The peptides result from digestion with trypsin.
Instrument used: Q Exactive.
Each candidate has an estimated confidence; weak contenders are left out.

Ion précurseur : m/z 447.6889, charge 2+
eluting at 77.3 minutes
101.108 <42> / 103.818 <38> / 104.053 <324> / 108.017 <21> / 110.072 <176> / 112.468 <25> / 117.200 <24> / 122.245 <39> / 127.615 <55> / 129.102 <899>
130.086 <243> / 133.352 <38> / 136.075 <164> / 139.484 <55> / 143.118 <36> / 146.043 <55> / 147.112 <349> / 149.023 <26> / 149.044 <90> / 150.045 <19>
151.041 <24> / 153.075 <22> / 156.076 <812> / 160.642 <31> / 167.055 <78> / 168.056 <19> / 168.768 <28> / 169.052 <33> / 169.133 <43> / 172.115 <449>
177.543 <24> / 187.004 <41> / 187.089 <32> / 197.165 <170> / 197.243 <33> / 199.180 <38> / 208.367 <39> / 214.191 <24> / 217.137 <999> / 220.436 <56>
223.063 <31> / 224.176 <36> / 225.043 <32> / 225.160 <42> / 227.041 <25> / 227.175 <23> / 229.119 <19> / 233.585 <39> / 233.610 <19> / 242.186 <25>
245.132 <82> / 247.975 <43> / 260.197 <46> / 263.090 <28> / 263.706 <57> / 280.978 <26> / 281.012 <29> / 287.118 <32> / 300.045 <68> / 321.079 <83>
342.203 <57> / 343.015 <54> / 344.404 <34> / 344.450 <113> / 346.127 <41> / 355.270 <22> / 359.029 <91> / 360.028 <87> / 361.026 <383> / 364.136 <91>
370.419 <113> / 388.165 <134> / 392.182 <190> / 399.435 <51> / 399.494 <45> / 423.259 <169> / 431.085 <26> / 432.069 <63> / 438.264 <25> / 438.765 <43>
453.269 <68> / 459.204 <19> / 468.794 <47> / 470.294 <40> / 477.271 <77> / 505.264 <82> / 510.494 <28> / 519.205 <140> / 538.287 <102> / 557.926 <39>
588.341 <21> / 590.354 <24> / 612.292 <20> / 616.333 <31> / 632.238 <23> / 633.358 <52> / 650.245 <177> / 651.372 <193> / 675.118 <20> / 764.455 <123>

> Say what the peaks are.
217.137: a2 | 156.076: y1 | 104.053: immonium M | 650.245: y5 | 110.072: immonium H | 519.205: y4 | 388.165: y3 | 364.136: int(MMT) | 245.132: b2 | 346.127: int(MMT-H2O) | 287.118: y2 | 632.238: y5-H2O

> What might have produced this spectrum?
MIMMTMH [95%]

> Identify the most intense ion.
The identity of the m/z 217.137 peak is a2: the first 2 residues (MI), charge 1+, minus CO.

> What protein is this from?
Valine--tRNA ligase (valS, Q8XCB3, Escherichia coli), residues 519 to 525.